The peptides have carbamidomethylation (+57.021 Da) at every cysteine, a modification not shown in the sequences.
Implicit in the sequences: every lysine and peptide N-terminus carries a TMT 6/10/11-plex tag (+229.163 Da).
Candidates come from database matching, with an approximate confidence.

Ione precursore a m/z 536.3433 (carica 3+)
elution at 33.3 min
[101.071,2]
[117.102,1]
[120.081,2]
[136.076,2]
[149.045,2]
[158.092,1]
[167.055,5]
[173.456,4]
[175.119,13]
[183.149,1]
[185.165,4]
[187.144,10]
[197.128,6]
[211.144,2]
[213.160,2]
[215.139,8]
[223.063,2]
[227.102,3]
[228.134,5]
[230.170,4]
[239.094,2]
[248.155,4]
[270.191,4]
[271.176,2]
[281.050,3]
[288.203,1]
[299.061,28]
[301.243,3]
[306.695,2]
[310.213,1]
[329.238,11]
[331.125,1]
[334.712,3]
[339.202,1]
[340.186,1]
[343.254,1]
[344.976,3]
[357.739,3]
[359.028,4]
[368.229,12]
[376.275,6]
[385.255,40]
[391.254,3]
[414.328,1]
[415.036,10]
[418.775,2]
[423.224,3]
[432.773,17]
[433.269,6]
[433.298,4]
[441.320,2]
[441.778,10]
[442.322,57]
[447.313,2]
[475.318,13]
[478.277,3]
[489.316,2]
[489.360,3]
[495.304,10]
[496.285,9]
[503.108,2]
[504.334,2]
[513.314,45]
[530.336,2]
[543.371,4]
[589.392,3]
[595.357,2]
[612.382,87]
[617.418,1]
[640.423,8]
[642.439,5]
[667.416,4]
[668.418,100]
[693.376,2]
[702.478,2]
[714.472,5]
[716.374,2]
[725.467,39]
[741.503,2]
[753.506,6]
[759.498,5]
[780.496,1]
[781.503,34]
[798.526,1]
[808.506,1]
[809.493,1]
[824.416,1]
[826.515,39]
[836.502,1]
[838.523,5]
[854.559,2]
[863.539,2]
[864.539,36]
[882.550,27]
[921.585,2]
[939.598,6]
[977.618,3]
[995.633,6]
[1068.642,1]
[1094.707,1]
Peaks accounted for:
- y1+, 175.119
- y2+, 288.203
- y3+, 385.255
- y4+, 513.314
- y5+, 612.382
- y5++, 306.695
- y6+, 725.467
- y7+, 826.515
- y8+, 939.598
- y9+, 1068.642
- b1+, 329.238
- b2+, 442.322
- b4+, 668.418
- b5+, 781.503
- b6+, 882.550
- b7+, 995.633
- b8+, 1094.707
- y1-NH3+, 158.092
- y2-H2O+, 270.191
- y2-NH3+, 271.176
- y3-NH3+, 368.229
- y4-H2O+, 495.304
- y4-NH3+, 496.285
- y5-NH3+, 595.357
- y7-H2O+, 808.506
- y7-NH3+, 809.493
- y8-H2O+, 921.585
- b6-H2O+, 864.539
- b7-H2O+, 977.618
- a1+, 301.243
- a2+, 414.328
- a4+, 640.423
- a5+, 753.506
- a6+, 854.559
- precursor-H2O+++, 530.336
- internal LP-CO, 183.149
- internal LV-CO, 185.165
- internal LT-CO, 187.144
- internal LT-H2O, 197.128
- internal LP, 211.144
- internal LV, 213.160
- internal LT, 215.139
- internal PE, 227.102
- internal VQ, 228.134
- internal QPL, 339.202
- internal LPE, 340.186
- imm Q, 101.071
- cleaved tag, 230.170
Top candidate: VLPELTLVQPLR
Confidence: 0.99
Alternatives: none close
Monoisotopic mass: 1606.0021 Da | Precursor error: +3.7 ppm | Share of listed intensity explained: 76% | Protein: Actin-like protein 9 (ACTL9, Q8TC94) | Residues: 104-115 | Taxon: Homo sapiens | Residues the ladder does not order: none
Another precursor seems to contribute: LVFLGLDNAGK (3+, m/z 535.66): y1+ 376.275, y2+ 433.298, y3+ 504.334, b3+ 589.392, b4+ 702.478, b5+ 759.498

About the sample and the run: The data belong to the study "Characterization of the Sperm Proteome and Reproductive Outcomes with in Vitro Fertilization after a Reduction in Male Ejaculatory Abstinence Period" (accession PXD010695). The sample was taken from Homo sapiens. Recorded for this sample: material: sperm from semen; clinical group: normal. For digestion, trypsin was used. Instrument: Orbitrap Fusion; fragmentation: HCD.